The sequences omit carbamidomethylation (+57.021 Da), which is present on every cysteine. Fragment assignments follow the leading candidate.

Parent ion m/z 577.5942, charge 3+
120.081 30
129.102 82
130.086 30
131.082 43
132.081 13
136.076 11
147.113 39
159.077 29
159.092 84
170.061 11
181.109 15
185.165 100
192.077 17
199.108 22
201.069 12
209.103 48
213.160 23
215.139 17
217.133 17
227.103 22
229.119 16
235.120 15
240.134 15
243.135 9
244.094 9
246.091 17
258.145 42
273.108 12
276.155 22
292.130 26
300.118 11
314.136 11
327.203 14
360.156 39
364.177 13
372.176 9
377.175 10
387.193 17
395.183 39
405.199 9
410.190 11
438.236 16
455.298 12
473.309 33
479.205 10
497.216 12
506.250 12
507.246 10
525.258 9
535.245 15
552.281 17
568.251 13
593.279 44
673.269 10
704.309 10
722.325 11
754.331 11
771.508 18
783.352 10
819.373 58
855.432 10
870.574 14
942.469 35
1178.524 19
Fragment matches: y_1 +K at 147.11; y_2 +E at 276.16; y_3 +E at 405.20; y_4 +T at 506.25; y_5 +S at 593.28; y_6 +Q[+0.9840] at 722.33; y_7 +P at 819.37; y_7++ at 410.19; y_10 +PFD at 1178.52; b_2 +GT at 159.08; y_1-H2O at 129.10; y_1-NH3 at 130.09; y_2-H2O at 258.15; y_3-H2O at 387.19; y_6-H2O at 704.31; b_5-H2O at 535.25; a_2 at 131.08; internal PQ[+0.9840]S at 314.14; internal PFD at 360.16; internal WAH at 395.18; internal HPFD at 497.22; internal PQ[+0.9840]STEE at 673.27; immonium F at 120.08; immonium W at 159.09
Suggested sequence: GTWAHPFDPQ[+0.9840]STEEK, high
Monoisotopic mass: 1729.7584 Da | Precursor mass error: +1.4 ppm | Matched intensity: 50% | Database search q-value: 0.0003

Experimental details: Protein cleavage by trypsin. Which instrument and fragmentation? Q Exactive and HCD.